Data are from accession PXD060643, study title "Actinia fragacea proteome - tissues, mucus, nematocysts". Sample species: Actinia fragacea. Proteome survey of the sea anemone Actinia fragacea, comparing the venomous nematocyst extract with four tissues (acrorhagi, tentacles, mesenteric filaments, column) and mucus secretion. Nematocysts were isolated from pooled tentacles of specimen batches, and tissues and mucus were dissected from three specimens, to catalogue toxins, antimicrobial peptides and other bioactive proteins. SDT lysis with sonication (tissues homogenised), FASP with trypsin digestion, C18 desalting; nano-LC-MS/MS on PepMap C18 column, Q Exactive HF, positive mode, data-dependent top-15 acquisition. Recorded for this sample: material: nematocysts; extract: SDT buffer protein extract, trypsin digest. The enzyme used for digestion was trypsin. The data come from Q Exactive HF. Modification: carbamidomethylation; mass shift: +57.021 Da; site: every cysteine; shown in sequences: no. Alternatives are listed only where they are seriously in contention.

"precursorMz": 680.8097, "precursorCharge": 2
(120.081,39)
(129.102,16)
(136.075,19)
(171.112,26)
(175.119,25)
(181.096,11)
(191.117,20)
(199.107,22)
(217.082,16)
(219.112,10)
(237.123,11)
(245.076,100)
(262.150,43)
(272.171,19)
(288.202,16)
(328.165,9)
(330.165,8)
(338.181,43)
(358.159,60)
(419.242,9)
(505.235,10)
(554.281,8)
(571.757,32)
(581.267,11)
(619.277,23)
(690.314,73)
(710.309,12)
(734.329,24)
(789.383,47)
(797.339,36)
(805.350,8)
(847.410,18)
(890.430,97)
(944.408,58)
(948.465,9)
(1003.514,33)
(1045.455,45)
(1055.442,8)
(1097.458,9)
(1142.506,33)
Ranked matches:
  FAPTFSEQDYR (99%)
Formula: C62H85N15O20
Precursor error: -3.4 ppm
Share of listed intensity explained: 34%
From protein: Titin-like isoform X8 (LOC116288075, A0A6P8H5C3)
Protein positions: 12997-13007
Observed mass: 1359.605 Da
Residues the ladder does not order: F1-A2, Q8-D9
Identified fragments:
(120.081,39) imm(F)
(129.102,16) ?
(136.075,19) imm(Y)
(171.112,26) ?
(175.119,25) y1
(181.096,11) ?
(191.117,20) a2
(199.107,22) ?
(217.082,16) ?
(219.112,10) b2
(237.123,11) ?
(245.076,100) ?
(262.150,43) ?
(272.171,19) ?
(288.202,16) ?
(328.165,9) ?
(330.165,8) ?
(338.181,43) y2
(358.159,60) ?
(419.242,9) ?
(505.235,10) ?
(554.281,8) ?
(571.757,32) y9²⁺
(581.267,11) y4
(619.277,23) ?
(690.314,73) ?
(710.309,12) y5
(734.329,24) ?
(789.383,47) ?
(797.339,36) y6
(805.350,8) ?
(847.410,18) ?
(890.430,97) ?
(944.408,58) y7
(948.465,9) ?
(1003.514,33) ?
(1045.455,45) y8
(1055.442,8) ?
(1097.458,9) ?
(1142.506,33) y9
Likely also present: DELLTVANAGDSR [z=2] - b2 245.076, y2 262.150, b3 358.159, y5 505.235, y6 619.277, y7 690.314, y8 789.383, y9 890.430, y10 1003.514